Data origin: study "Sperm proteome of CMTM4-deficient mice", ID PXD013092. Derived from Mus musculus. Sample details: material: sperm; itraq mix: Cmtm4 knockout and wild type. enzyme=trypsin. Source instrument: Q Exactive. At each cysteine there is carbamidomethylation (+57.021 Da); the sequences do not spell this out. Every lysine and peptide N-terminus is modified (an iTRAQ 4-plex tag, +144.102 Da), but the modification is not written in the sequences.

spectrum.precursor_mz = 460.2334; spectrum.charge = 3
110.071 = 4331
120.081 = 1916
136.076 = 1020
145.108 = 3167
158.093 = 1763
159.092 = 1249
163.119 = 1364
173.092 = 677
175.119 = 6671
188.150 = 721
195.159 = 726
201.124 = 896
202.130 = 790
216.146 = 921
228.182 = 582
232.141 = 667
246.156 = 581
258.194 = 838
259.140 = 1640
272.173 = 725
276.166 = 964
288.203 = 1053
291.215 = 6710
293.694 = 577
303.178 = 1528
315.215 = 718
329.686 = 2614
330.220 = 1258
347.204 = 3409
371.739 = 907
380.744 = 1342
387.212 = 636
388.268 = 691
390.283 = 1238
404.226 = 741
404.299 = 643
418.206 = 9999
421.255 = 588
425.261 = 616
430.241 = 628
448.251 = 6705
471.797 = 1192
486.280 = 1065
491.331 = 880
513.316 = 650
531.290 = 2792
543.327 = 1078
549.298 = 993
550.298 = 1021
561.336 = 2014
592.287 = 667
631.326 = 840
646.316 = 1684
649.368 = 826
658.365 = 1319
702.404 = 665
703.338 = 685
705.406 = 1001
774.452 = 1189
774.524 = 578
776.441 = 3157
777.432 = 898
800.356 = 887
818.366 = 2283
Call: ASDLDGDLTATR
Posterior probability: 99%
Also possible: -
Molecular formula: C53[13C]3H95N16[15N]O23
Theoretical neutral mass: 1377.6858 Da
Share of listed intensity explained: 49%
Bond coverage: 11 of 11
From protein: Reticulocalbin-1 (Rcn1, Q05186)
Organism: Mus musculus
Stretches of unproven order: none
Annotation:
145.108 → cleaved tag
158.093 → y(1)-NH3
173.092 → int(TA)
175.119 → y(1)
188.150 → a(1)
216.146 → b(1)
259.140 → y(2)-NH3
276.166 → y(2)
303.178 → b(2)
347.204 → y(3)
418.206 → b(3)
430.241 → y(4)-H2O
448.251 → y(4)
531.290 → b(4)
543.327 → y(5)-H2O
561.336 → y(5)
646.316 → b(5)
703.338 → b(6)
800.356 → b(7)-H2O
818.366 → b(7)